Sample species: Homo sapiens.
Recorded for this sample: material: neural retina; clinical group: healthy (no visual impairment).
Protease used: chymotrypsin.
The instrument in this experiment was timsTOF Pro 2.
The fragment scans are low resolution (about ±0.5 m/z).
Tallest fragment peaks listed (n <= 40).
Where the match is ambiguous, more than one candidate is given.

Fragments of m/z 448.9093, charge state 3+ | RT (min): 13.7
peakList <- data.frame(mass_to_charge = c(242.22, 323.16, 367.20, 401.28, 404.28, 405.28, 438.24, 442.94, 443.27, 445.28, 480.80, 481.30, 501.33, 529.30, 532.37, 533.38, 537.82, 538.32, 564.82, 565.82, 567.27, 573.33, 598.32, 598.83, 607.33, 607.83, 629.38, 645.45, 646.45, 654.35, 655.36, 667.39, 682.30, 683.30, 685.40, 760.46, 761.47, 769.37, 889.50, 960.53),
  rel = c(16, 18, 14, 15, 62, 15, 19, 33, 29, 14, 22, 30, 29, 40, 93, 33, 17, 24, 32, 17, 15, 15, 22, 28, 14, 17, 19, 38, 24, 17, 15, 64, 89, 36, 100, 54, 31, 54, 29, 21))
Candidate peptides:
* QAANAEDIKSGKL - 0.99
Chemical formula: C56H97N17O21
Calculated monoisotopic mass: 1343.7045 Da
Error: +1.2 ppm
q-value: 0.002
Species: Homo sapiens
Neutral mass: 1343.706 Da
Order taken from the database: Q1-A2, S10-K12
Ion assignments: y2-H2O+ = 242.22 | y6++ = 323.16 | b4-H2O+ = 367.20 | y4+ = 404.28 | y4+ 13C = 405.28 | b5-H2O+ = 438.24 | precursor-H2O+++ = 442.94 | y8++ = 445.28 | y9++ = 480.80 | y5+ = 532.37 | y5+ 13C = 533.38 | y10++ = 537.82 | b6-H2O+ = 567.27 | y11++ = 573.33 | b12-H2O++ = 598.32 | b12++ = 607.33 | y6+ = 645.45 | b7-H2O+ = 682.30 | b7-H2O+ 13C = 683.30 | y7+ = 760.46 | y7+ 13C = 761.47 | y8+ = 889.50 | y9+ = 960.53